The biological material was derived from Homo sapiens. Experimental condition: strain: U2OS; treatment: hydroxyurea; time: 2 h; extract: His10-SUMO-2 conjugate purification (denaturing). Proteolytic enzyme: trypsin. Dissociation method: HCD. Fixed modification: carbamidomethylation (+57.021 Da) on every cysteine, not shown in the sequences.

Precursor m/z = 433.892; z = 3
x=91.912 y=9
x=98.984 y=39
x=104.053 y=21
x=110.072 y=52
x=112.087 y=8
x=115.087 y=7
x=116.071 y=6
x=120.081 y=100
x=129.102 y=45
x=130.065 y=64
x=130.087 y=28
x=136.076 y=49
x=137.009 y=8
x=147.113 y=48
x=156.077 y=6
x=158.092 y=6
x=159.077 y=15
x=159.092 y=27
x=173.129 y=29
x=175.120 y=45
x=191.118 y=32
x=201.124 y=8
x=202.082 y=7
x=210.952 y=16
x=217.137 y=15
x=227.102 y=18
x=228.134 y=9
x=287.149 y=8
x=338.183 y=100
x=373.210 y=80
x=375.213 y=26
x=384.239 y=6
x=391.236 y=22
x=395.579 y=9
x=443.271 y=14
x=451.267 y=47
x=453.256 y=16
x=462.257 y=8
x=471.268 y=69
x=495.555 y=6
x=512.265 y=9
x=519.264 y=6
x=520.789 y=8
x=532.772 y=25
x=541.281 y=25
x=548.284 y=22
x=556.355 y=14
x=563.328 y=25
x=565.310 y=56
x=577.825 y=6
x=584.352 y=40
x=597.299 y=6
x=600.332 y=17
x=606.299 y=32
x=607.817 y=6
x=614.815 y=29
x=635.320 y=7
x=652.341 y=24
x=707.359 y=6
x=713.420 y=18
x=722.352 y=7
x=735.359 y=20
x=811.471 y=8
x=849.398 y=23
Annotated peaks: 175.120 y1, 338.183 y2, 451.267 y3, 565.310 y4, 652.341 y5, 541.281 y8++, 614.815 y9++, 375.213 b3, 735.359 b6, 849.398 b7, 158.092 y1-NH3, 548.284 y4-NH3, 635.320 y5-NH3, 722.352 y6-NH3, 532.772 y8-NH3++, 606.299 y9-NH3++, 191.118 a2, 707.359 a6, 202.082 int SN, 228.134 int NL, 112.087 Imm-R-NH3, 120.081 Imm-F, 136.076 Imm-Y, 159.092 Imm-W
Top candidate: AFRWSSNLYR 99%
Modified residues: none
Molecular formula: C60H86N18O15
Monoisotopic mass: 1298.6520 Da
Intensity explained: 47%
Bonds covered: 8 of 9
Protein match: Zinc finger protein 445 (ZNF445, P59923)
Residues: 798-807
Organism: Homo sapiens
Measured neutral mass: 1298.654 Da
Residues whose order the peaks leave open: W4-S5